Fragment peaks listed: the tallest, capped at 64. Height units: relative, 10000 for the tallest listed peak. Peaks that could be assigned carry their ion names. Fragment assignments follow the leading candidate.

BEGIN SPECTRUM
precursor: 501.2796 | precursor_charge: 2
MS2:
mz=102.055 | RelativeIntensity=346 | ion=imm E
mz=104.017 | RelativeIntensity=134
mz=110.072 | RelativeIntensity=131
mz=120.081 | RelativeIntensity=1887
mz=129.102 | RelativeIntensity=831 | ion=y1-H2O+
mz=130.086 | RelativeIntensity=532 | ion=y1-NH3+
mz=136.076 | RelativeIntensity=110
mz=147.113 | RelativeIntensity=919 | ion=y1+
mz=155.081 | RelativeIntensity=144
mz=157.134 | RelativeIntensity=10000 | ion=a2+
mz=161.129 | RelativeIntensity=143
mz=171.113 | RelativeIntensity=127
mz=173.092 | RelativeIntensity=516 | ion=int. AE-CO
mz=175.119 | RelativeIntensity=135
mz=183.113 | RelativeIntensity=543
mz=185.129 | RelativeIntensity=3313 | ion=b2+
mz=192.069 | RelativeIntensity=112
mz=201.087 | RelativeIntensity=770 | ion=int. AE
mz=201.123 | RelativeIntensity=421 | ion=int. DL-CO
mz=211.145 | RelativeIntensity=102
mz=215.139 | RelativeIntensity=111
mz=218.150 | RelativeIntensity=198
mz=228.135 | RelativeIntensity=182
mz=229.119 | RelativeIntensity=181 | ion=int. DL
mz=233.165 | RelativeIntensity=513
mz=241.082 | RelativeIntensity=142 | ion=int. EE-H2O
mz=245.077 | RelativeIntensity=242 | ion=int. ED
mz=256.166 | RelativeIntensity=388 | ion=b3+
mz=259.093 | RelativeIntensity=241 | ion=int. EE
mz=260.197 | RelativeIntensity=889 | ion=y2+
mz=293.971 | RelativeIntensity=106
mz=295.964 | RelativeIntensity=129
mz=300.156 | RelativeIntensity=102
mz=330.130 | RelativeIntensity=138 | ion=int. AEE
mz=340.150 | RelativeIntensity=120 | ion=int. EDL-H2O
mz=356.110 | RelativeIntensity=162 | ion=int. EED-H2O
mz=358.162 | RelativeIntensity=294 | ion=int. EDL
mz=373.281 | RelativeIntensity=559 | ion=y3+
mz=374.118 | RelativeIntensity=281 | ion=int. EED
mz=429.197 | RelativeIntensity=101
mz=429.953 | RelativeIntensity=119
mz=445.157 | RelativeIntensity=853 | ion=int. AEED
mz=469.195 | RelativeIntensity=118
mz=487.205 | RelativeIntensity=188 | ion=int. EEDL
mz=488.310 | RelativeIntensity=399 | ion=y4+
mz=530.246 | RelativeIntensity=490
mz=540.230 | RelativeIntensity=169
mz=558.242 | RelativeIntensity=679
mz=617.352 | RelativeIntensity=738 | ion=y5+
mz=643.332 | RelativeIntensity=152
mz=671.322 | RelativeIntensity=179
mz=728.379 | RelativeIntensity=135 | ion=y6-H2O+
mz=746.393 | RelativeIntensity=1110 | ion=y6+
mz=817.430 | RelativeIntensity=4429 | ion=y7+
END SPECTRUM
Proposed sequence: ALAEEDLLK
Reliability: almost certain
Modifications: none
Molecular formula: C44H76N10O16
Error: +0.6 ppm
Backbone bonds with an ion: 7 of 8
From protein: Polyribonucleotide nucleotidyltransferase (pnp, P50849)
Observed mass: 1000.545 Da
Order not fixed by the main ion series: A1-L2

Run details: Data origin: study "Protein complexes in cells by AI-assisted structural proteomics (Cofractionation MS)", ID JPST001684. The sample originates from Bacillus subtilis subsp. subtilis str. 168. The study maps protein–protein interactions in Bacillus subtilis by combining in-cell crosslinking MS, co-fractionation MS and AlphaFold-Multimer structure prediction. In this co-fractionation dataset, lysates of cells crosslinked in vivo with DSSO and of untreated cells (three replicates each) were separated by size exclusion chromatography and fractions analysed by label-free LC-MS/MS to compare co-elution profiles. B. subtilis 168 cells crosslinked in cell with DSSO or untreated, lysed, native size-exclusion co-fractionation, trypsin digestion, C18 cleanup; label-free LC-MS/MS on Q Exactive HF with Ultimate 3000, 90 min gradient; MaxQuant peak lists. The sample: strain: 168. Protein digestion was performed with trypsin.